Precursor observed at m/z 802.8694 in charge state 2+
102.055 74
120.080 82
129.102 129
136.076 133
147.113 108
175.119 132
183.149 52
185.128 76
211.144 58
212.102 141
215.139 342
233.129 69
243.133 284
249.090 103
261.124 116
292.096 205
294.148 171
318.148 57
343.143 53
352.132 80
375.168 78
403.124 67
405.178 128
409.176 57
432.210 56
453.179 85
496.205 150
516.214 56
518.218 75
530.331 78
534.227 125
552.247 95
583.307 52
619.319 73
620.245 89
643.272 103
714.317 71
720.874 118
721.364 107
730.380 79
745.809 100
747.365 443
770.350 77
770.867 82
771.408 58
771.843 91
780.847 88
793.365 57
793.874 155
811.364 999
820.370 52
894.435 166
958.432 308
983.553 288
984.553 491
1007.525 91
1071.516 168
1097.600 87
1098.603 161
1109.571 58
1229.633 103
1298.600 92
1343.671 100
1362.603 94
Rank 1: LESGM[+15.9949]LFPAFSDM[+15.9949]K
P(correct): 99%
PTMs: oxidation on M5 and oxidation on M13
Molecular formula: C71H109N15O23S2
Error: -1.2 ppm
Backbone bonds with an ion: 10 of 13
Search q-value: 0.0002
Assigned peaks: y7 = 811.364, y7-CH4SO = 747.365, a2 = 215.139, y8 = 958.432, b2 = 243.133, internal SGM[+15.9949] = 292.096, y2 = 294.148, y9 = 1071.516, y8-CH4SO = 894.435, y4 = 496.205, y1-H2O = 129.102, internal SGM[+15.9949]L = 405.178, b5 = 534.227, y1 = 147.113, y5 = 643.272, y12 = 1362.603, y12-CH4SO = 1298.600, immonium F = 120.080, precursor-CH4SO 2+ = 770.867, b7-CH4SO = 730.380, immonium E = 102.055, y6 = 714.317, y3 = 409.176, internal GM[+15.9949]L = 318.148, y4-CH4SO = 432.210, b5-H2O = 516.214, b6-CH4SO = 583.307

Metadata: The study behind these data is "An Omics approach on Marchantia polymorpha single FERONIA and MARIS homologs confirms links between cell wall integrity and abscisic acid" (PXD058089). The sample was obtained from Marchantia polymorpha. The study compares Marchantia polymorpha knock-down mutants of the FERONIA homolog (Mpfer-1) and the MARIS homolog (Mpmri-1) with wild-type Tak-1 and Tak-2 by transcriptomics and proteomics. It asks how these cell wall integrity components regulate defense and abscisic acid responses. Recorded for this sample: run type: fraction series; material: thallus with rhizoids; pooled conditions: Tak-1, Tak-2, Mpfer-1, Mpmri-1; extract: strong cation exchange fractionation; fraction: SCX fraction 6. Proteins were cut into peptides with trypsin. MS/MS on Q Exactive Plus, fragmentation by HCD.